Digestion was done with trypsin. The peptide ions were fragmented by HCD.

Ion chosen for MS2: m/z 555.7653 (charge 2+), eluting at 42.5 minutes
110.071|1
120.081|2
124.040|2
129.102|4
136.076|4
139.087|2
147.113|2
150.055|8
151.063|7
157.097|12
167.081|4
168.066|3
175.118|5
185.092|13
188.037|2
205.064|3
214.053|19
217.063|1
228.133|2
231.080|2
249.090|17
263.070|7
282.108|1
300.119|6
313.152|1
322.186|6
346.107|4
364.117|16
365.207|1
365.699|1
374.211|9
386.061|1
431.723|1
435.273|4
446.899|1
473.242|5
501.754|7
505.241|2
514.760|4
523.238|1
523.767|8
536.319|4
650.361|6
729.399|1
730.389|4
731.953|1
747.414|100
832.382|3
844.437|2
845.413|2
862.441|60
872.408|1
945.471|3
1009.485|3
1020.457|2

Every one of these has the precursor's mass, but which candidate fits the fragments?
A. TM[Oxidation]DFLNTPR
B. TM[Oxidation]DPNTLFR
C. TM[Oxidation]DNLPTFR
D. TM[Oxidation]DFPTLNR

The answer is B. b and y ions with a match: 9 for A, 13 for B, 10 for C and 9 for D.

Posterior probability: 99%
Peak identities:
- imm(F), 120.081
- y1, 175.118
- b2-CH4SO, 185.092
- b2-H2O, 231.080
- b2, 249.090
- int. M[Oxidation]D, 263.070
- b3-CH4SO, 300.119
- int. PNT, 313.152
- y2, 322.186
- b3-H2O, 346.107
- b3, 364.117
- y6-H2O²⁺, 365.207
- y6-NH3²⁺, 365.699
- y6²⁺, 374.211
- y7²⁺, 431.723
- y3, 435.273
- y8-CH4SO²⁺, 473.242
- y8²⁺, 505.241
- precursor-CH4SO²⁺, 523.767
- y4, 536.319
- y5, 650.361
- y6-H2O, 729.399
- y6-NH3, 730.389
- y6, 747.414
- y7-H2O, 844.437
- y7-NH3, 845.413
- y7, 862.441
- b8-CH4SO, 872.408
- y8-CH4SO, 945.471
- y8, 1009.485